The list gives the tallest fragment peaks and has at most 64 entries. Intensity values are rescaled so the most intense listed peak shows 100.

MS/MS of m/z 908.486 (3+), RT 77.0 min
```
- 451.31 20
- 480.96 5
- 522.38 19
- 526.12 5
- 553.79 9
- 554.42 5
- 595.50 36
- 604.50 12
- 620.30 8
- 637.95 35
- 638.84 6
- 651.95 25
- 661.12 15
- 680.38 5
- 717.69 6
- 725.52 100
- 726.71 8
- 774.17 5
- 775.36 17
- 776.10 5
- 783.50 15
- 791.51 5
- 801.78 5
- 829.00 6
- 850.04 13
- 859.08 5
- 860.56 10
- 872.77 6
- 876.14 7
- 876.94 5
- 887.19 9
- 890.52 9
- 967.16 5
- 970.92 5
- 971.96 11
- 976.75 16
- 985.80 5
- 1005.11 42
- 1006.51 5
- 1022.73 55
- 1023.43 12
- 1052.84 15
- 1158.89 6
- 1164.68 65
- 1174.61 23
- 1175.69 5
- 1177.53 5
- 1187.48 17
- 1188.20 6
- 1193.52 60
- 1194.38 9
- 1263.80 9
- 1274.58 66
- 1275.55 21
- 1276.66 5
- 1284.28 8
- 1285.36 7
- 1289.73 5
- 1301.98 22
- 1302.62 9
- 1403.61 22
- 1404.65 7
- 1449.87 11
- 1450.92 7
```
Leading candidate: (tmtpro)-VEHLPLLTIEPPSDSSVDLSDR [0.90]
Chemical formula: C113[13C]7H196N28[15N]2O41 | Share of listed intensity explained: 36% | Bonds covered: 8 of 21 | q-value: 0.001 | Protein: IQ motif and SEC7 domain-containing protein 1 (IQSEC1, Q6DN90) | Taxon: Homo sapiens | Measured neutral mass: 2722.436 Da | Order not fixed by the main ion series: V1-L4, P5-L7, P12-S15, S16-L19, S20-R22
Fragment matches: b7++ 553.79; b8++ 604.50; y12++ 637.95; b9++ 661.12; b10++ 725.52; b4 783.50; y7 791.51; b15++ 967.16; y18++ 970.92; b19++ 1174.61; y11 1177.53; y12 1274.58; y12 M+1 1275.55; y13 1403.61; y13 M+1 1404.65; b10 1449.87; b10 M+1 1450.92

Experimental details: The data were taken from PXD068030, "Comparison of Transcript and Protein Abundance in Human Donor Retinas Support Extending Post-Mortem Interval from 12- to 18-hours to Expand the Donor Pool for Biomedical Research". This one is from Homo sapiens. Conditions of this sample: material: retina (macular punch inferior to fovea); mixed in multiplex: post-mortem interval 12 h and 18 h, 7 donors; fraction: high pH fraction 27% acetonitrile. Digest: trypsin. The mass spectrometer used was Orbitrap Eclipse, with CID as the fragmentation method. Fragments were measured at unit resolution, so match them within 0.5 m/z.